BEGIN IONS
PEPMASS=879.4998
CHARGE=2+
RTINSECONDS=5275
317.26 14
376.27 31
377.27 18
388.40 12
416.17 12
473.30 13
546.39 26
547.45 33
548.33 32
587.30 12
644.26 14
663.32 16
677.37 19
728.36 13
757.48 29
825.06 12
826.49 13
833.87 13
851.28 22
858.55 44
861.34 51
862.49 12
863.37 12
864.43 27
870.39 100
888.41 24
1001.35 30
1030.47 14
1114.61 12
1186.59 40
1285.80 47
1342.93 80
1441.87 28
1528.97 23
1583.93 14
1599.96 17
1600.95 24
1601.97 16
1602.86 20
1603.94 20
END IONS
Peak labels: 728.36: y7, 888.41: y8 +C(cam), 1001.35: y9 +L, 1114.61: y10 +L, 1285.80: y13 +GGG, 1342.93: y14 +G, 1441.87: y15 +V, 317.26: b1 +(tmt)-S, 416.17: b2 +V, 587.30: b5 +GGG, 644.26: b6 +G, 757.48: b7 +L, 1030.47: b9 +LC(cam), 1186.59: b11 +GV, 1583.93: b15, 388.40: a2, 473.30: y4 or b3, 870.39: parent-H2O++
Peptide candidates:
  (tmt)-SVGGGGLLC(cam)GVVQGLR: 99%
From protein: L-serine dehydratase/L-threonine deaminase (Sds, Q8VBT2); Residues: 166-181; Termini: one end was not made by the enzyme

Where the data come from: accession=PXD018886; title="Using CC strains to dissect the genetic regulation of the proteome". Species: Mus musculus. Experimental condition: material: liver; strain: Collaborative Cross inbred strains (mixed); mixed: 10 Collaborative Cross mice of both sexes plus pooled reference channel. The proteins were cleaved with trypsin. These are CID spectra acquired on Orbitrap Fusion Lumos. Fragment tolerance: 0.5 m/z.